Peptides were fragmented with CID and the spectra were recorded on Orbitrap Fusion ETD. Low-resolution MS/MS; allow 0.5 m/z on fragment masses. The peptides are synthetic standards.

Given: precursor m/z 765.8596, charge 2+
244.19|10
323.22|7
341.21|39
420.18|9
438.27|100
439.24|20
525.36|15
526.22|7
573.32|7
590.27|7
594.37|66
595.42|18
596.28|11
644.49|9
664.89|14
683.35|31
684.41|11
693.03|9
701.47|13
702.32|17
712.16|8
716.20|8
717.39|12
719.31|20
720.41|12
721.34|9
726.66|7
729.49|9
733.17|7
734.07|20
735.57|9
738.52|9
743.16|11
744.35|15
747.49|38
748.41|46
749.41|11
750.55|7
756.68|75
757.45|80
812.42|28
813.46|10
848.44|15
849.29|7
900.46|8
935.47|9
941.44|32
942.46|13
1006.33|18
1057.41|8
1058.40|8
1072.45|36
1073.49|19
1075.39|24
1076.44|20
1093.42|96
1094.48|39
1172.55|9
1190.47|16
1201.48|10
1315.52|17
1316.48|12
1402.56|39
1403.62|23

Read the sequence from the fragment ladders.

The precursor appears at m/z 765.8596 with charge 2+; its neutral mass is 1529.705 Da.

Stepping through the y ions from the C-terminus, beginning from water plus a proton (19.018):
y2 244.19: +225.17 = a gap that fits K/Q + P (order open)
y3 341.21: +97.02 = P
y4 438.27: +97.06 = P
y5 525.36: +87.09 = S
y6 596.28: +70.92 = A
y7 683.35: +87.07 = S
y8 812.42: +129.07 = E
y9 941.44: +129.02 = E
y10 1072.45: +131.01 = M
y11 1201.48: +129.03 = E
y12 1315.52: +114.04 = N
y13 1402.56: +87.04 = S
From the last y ion to the whole peptide (MH+): 128.15 = K/Q

b series, N-terminal end first, starting from the mass of a proton (1.007):
b? 590.27: +589.26 = a stretch that the mass alone does not identify
b? 719.31: +129.04 = E
b? 848.44: +129.13 = E
b? 935.47: +87.03 = S
b? 1006.33: +70.86 = A
b? 1093.42: +87.09 = S
b? 1190.47: +97.05 = P
Last b -> MH+ - H2O (whole peptide): 322.23 = a stretch that the mass alone does not identify

These steps get as far as (K/Q)SNEMEESASPP[225.17 Da], leaving the gaps open.

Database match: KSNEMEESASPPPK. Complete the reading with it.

PK weighs 225.148, for the gap of 225.17.
Whole peptide: calculated 1529.703 Da, measured 1529.705.

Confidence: firm
Peak annotations:
244.19 → y2
323.22 → y3-H2O
341.21 → y3
420.18 → y4-H2O
438.27 → y4
439.24 → y4 isotope
525.36 → y5
526.22 → y5 isotope
573.32 → b5-NH3
590.27 → b5
596.28 → y6
644.49 → b12++
683.35 → y7
684.41 → y7 isotope
693.03 → b13++ or y13-H2O++
719.31 → b6
720.41 → b6 isotope
756.68 → parent-H2O++
812.42 → y8
813.46 → y8 isotope
848.44 → b7
849.29 → b7 isotope
935.47 → b8
941.44 → y9
942.46 → y9 isotope
1006.33 → b9
1072.45 → y10
1073.49 → y10 isotope
1075.39 → b10-H2O
1093.42 → b10
1094.48 → b10 isotope
1172.55 → b11-H2O
1190.47 → b11
1201.48 → y11
1315.52 → y12
1316.48 → y12 isotope
1402.56 → y13
1403.62 → y13 isotope